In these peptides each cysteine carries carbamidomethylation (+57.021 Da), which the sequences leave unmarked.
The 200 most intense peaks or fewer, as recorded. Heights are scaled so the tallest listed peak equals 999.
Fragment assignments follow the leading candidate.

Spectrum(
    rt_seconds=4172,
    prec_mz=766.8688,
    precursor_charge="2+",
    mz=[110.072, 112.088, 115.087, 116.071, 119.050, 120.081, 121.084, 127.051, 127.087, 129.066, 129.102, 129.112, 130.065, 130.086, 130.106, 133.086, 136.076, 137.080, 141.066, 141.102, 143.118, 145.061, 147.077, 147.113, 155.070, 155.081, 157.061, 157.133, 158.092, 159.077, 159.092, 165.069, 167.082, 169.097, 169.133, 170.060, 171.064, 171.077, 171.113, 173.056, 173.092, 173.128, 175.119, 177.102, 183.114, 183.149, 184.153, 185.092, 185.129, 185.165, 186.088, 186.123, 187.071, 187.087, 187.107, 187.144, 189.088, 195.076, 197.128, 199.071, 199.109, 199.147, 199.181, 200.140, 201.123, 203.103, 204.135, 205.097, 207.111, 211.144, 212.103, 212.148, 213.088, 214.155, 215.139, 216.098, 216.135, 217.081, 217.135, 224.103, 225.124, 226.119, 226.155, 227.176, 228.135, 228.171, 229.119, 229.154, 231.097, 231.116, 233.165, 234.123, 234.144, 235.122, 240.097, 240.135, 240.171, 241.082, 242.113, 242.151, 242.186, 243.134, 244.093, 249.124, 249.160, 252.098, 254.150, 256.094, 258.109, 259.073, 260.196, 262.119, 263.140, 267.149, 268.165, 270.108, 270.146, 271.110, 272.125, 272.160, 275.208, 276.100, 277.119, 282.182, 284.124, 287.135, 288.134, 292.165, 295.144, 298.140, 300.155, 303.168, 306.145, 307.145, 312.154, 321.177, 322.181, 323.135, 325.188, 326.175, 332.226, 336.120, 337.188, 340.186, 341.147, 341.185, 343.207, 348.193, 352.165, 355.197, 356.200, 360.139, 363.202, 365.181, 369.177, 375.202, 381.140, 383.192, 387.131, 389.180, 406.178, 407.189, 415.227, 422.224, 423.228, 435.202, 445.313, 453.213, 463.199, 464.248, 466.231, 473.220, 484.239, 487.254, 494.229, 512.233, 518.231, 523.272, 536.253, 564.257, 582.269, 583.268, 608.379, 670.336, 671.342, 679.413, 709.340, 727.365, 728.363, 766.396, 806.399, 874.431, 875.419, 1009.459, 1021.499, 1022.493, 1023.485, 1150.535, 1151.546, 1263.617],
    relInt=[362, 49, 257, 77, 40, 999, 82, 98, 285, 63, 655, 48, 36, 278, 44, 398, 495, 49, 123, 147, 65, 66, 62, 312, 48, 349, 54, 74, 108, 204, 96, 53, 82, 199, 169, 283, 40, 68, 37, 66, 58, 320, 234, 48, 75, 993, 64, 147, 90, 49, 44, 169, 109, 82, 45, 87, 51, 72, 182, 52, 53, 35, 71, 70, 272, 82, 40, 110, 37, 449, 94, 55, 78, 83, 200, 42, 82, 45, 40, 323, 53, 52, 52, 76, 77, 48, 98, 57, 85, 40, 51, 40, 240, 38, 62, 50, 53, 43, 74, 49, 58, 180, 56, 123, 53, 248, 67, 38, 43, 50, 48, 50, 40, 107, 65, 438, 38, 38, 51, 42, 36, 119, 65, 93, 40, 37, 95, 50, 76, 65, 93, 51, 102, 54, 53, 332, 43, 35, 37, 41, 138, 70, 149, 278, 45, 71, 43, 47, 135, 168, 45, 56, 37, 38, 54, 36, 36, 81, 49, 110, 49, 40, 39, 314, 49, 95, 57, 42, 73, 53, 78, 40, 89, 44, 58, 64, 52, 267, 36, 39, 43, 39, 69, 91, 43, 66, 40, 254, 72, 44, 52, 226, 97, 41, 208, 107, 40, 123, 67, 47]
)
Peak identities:
147.113 → y1 +K
234.144 → y2 +S
321.177 → y3 +S
422.224 → y4 +T
523.272 → y5 +T
670.336 → y6 +F
727.365 → y7 +G
874.431 → y8 +F
1021.499 → y9 +F
1150.535 → y10 +E
1263.617 → y11 +L
173.056 → b2 +N[Deamidated]G
270.108 → b3 +P
383.192 → b4 +L
512.233 → b5 +E
129.102 → y1-H2O
130.086 → y1-NH3
216.135 → y2-H2O
303.168 → y3-H2O
252.098 → b3-H2O
365.181 → b4-H2O
494.229 → b5-H2O
145.061 → a2
242.113 → a3
355.197 → a4
484.239 → a5
268.165 → int. GPL
288.134 → int. GFT-H2O
306.145 → int. GFT
340.186 → int. PLE
352.165 → int. FFG
407.189 → int. GFTT
453.213 → int. FGFT
487.254 → int. PLEF
120.081 → imm. F
121.084 → imm. F M+1
271.110 → b3 M+1
322.181 → y3 M+1
356.200 → a4 M+1
423.228 → y4 M+1
671.342 → y6 M+1
728.363 → y7 M+1
1151.546 → y10 M+1
Candidate: N[Deamidated]GPLEFFGFTTSSK
Confidence: almost certain
Modified residues: deamidation on N1
Molecular formula: C71H101N15O23
Calculated mass: 1531.7195 Da
Matched intensity: 32%
Backbone bonds with an ion: 12 of 13
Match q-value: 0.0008
Observed mass: 1531.723 Da
Residues the ladder does not order: N1-G2

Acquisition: Proteolytic enzyme: trypsin. Peptides were fragmented with HCD.